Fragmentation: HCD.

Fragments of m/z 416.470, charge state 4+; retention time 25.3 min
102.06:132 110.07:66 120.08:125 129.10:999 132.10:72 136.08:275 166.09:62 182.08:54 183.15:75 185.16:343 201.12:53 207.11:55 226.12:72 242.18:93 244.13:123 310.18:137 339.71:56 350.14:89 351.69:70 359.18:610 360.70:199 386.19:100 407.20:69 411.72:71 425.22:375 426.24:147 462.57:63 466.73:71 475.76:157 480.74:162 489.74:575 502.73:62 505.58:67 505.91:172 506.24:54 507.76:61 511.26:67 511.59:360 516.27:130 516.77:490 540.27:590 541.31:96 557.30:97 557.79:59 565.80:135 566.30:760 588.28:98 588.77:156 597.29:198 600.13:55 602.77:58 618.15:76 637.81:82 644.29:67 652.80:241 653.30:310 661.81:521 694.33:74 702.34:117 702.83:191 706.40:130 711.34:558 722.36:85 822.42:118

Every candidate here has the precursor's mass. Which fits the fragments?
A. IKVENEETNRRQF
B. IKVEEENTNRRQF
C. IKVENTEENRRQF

C - IKVENTEENRRQF. Matched ions (b and y): 7 for A, 6 for B and 9 for C.

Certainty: 0.99
Annotated peaks:
166.09 y1
360.70 y5²⁺
425.22 y6²⁺
489.74 y7²⁺
540.27 y8²⁺
597.29 y9²⁺
661.81 y10²⁺
711.34 y11²⁺
242.18 b2
480.74 y7-H2O²⁺
588.28 y9-H2O²⁺
588.77 y9-NH3²⁺
652.80 y10-H2O²⁺
653.30 y10-NH3²⁺
702.34 y11-H2O²⁺
702.83 y11-NH3²⁺
102.06 imm. E
120.08 imm. F